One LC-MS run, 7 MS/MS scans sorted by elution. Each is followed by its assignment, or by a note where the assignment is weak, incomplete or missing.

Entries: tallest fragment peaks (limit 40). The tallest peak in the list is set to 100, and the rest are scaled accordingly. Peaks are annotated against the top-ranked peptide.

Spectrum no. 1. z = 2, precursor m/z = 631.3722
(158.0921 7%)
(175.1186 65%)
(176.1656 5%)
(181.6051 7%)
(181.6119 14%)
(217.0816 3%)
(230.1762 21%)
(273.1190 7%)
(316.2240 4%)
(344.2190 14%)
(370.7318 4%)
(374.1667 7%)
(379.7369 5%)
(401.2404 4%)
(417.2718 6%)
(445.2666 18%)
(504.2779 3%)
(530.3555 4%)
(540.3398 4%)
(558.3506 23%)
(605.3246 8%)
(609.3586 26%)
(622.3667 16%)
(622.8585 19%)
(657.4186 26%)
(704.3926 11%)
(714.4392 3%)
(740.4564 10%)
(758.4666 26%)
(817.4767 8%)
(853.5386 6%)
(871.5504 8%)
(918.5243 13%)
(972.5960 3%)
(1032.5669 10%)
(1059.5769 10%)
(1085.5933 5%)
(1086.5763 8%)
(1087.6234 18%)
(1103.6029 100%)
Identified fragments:
175.12	y1 +R
504.28	y4 +ITD
605.32	y5 +T
704.39	y6 +V
817.48	y7 +I
918.52	y8 +T
344.22	b1 +(tmt)-N
445.27	b2 +T
558.35	b3 +I
657.42	b4 +V
758.47	b5 +T
871.55	b6 +I
972.60	b7 +T
1087.62	b8 +D
158.09	y1-NH3
273.12	y2-NH3
374.17	y3-NH3
540.34	b3-H2O
740.46	b5-H2O
853.54	b6-H2O
316.22	a1
417.27	a2
530.36	a3
622.37	precursor-H2O++
622.86	precursor-NH3++
217.08	TD internal
Rank 1: (tmt)-NTIVTITDR (near certain, 99%)
Chemical formula: C51[13C]4H97N14[15N]O18
Monoisotopic mass: 1260.7241 Da
Mass error: +4.6 ppm
Share of listed intensity explained: 60%
Bonds covered: 8 of 8
Measured neutral mass: 1260.730 Da

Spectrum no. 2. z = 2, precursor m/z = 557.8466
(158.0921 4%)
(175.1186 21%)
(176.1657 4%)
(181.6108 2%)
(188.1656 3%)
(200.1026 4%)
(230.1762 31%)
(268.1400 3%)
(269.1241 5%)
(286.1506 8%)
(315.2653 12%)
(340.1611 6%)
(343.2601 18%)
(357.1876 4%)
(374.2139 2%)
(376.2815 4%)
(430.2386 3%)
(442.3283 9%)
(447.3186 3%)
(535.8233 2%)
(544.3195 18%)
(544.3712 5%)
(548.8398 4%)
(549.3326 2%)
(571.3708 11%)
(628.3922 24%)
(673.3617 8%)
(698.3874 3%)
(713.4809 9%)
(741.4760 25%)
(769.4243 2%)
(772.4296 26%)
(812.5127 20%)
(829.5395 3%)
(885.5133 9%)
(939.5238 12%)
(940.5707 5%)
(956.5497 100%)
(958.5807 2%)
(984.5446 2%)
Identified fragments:
175.12	y1 +R
374.21	y3 +AQ
544.32	y5 +GL
673.36	y6 +E
772.43	y7 +V
343.26	b1 +(tmt)-I
442.33	b2 +V
571.37	b3 +E
628.39	b4 +G
741.48	b5 +L
812.51	b6 +A
940.57	b7 +Q
158.09	y1-NH3
286.15	y2-NH3
357.19	y3-NH3
315.27	a1
713.48	a5
548.84	precursor-H2O++
549.33	precursor-NH3++
200.10	AQ internal
Rank 1: (tmt)-IVEGLAQR (near certain, 99%)
Chemical formula: C46[13C]4H88N13[15N]O14
Monoisotopic mass: 1113.6709 Da
Mass error: +6.9 ppm
Share of listed intensity explained: 54%
Bonds covered: 7 of 7
Measured neutral mass: 1113.679 Da

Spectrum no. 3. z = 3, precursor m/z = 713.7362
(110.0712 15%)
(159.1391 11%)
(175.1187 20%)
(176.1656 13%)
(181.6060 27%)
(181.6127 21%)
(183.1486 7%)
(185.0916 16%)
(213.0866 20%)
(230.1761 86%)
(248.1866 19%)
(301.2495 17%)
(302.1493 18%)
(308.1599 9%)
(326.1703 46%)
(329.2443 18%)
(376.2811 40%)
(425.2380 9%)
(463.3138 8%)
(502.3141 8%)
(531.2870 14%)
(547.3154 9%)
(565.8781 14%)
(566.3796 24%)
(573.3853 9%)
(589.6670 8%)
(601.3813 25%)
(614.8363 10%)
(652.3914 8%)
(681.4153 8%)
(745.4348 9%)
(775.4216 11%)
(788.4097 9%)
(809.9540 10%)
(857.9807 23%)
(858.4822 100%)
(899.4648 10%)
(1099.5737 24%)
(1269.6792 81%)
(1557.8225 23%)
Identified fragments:
175.12	y1 +R
565.88	y8++
857.98	y13++
213.09	b2 +DP
326.17	b3 +L
425.24	b4 +V
308.16	b3-H2O
185.09	a2
Rank 1: DPLVPEENDK(tmt)TTVIALR (very likely, 85%)
Chemical formula: C91[13C]4H160N23[15N]O31
Monoisotopic mass: 2138.1786 Da
Mass error: +3.8 ppm
Share of listed intensity explained: 18%
Bonds covered: 5 of 16
Measured neutral mass: 2138.187 Da

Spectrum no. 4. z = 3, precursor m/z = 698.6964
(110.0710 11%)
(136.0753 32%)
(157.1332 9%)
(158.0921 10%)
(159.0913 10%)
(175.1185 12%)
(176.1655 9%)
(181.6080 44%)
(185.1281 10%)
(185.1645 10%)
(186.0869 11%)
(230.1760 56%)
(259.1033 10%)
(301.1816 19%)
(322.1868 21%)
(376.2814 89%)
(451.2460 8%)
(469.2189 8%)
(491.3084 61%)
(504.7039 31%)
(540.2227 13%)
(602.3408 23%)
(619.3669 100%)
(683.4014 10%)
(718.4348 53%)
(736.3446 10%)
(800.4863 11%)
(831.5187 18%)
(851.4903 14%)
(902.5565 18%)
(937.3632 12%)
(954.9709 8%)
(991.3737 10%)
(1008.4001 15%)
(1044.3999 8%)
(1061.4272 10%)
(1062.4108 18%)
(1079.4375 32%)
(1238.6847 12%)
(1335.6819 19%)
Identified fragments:
376.28	y1 +K(tmt)
491.31	y2 +D
619.37	y3 +Q
718.43	y4 +V
831.52	y5 +L
902.56	y6 +A
259.10	b3 +SGN
937.36	b9
1008.40	b10 +A
1079.44	b11 +A
602.34	y3-NH3
301.18	y3-H2O++
991.37	b10-NH3
1061.43	b11-H2O
1062.41	b11-NH3
157.13	AI-CO internal
158.09	NA-CO internal
185.13	AI internal
186.09	NA internal
136.08	Y immonium
Rank 1: SGNANTDYNAAIALVQDK(tmt) (near certain, 99%)
Chemical formula: C86[13C]4H145N24[15N]O32
Monoisotopic mass: 2093.0592 Da
Mass error: +3.9 ppm
Share of listed intensity explained: 63%
Bonds covered: 10 of 17
Measured neutral mass: 2093.067 Da

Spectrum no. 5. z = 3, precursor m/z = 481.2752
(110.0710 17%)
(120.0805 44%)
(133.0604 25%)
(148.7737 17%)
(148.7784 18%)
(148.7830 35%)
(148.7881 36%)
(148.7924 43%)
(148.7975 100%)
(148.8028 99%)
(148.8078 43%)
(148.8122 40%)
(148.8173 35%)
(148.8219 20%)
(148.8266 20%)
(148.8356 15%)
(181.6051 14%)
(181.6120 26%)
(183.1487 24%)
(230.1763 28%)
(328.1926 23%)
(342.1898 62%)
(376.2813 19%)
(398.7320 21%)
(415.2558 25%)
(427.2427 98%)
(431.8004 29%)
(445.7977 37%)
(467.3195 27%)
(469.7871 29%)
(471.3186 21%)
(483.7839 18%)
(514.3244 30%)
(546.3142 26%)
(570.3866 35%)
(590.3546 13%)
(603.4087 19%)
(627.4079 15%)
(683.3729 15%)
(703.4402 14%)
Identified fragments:
133.06	y1 +N
546.31	b4
683.37	b5 +H
342.19	b5++
398.73	b6++ +L
427.24	b7++ +G
483.78	b8++ +L
110.07	H immonium
120.08	F immonium
Rank 1: (tmt)-GGTTHLGLPVFN (near certain, 98%)
Chemical formula: C63[13C]4H105N16[15N]O18
Monoisotopic mass: 1440.7928 Da
Mass error: +7.6 ppm
Share of listed intensity explained: 26%
Bonds covered: 6 of 11
Measured neutral mass: 1440.804 Da

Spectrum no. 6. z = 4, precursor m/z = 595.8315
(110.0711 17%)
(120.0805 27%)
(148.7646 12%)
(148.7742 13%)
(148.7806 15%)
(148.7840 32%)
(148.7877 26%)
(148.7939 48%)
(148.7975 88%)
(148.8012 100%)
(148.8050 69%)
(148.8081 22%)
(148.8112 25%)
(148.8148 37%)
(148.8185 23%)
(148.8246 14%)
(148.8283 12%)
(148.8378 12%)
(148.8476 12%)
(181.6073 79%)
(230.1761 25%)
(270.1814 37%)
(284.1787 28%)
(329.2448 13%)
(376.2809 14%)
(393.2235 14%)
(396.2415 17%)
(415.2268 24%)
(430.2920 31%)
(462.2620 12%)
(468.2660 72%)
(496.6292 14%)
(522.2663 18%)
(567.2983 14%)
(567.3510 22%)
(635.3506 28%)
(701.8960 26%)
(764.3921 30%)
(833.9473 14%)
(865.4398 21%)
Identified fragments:
393.22	y3 +AFR
522.27	y4 +E
635.35	y5 +L
764.39	y6 +E
865.44	y7 +T
833.95	y12++
329.24	b1 +(tmt)-V
430.29	b2 +T
567.35	b3 +H
284.18	b3++
415.23	b5++ +FD
396.24	b6+++ +K(tmt)
701.90	b8++ +TD
468.27	b8+++
110.07	H immonium
120.08	F immonium
Rank 1: (tmt)-VTHFDK(tmt)TDITELEAFR (near certain, 99%)
Chemical formula: C102[13C]8H172N24[15N]2O32
Monoisotopic mass: 2379.2840 Da
Mass error: +5.4 ppm
Share of listed intensity explained: 35%
Bonds covered: 12 of 15
Measured neutral mass: 2379.297 Da

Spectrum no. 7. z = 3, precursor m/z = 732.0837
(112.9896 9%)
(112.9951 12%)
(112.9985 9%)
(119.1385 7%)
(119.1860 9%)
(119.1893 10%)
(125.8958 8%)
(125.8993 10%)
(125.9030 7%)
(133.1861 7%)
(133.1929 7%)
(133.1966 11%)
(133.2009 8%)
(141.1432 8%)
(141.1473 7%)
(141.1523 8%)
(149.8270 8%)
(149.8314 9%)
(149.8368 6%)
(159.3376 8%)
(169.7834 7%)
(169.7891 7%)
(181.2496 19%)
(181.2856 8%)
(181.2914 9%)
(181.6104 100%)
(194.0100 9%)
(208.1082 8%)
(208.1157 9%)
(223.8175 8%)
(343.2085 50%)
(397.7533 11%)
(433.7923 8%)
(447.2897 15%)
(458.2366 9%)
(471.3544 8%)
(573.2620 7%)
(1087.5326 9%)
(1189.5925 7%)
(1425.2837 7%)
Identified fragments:
343.21	y3 +PAR
458.24	y4 +D
573.26	y5 +D
1087.53	y10
471.35	b2 +K(tmt)I
397.75	b5++ +PPE
447.29	b6++ +V
Rank 1: K(tmt)IPPEVLTSLNSIDDPAR (toss-up, 55%); (tmt)-KIPPEVLTSLNSIDDPAR (long shot, 35%)
The peaks do not settle the modification site.
Measured neutral mass: 2193.229 Da

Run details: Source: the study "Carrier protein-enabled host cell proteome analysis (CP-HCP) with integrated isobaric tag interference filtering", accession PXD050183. This sample is of Escherichia coli origin. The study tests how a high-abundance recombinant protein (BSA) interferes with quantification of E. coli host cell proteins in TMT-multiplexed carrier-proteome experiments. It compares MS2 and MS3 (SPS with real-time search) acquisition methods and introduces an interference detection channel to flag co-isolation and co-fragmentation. Experimental condition: strain: DH5-alpha; material: cell lysate digest; medium: LB broth. The digesting enzyme was trypsin. Instrument and fragmentation method: Orbitrap Fusion, HCD.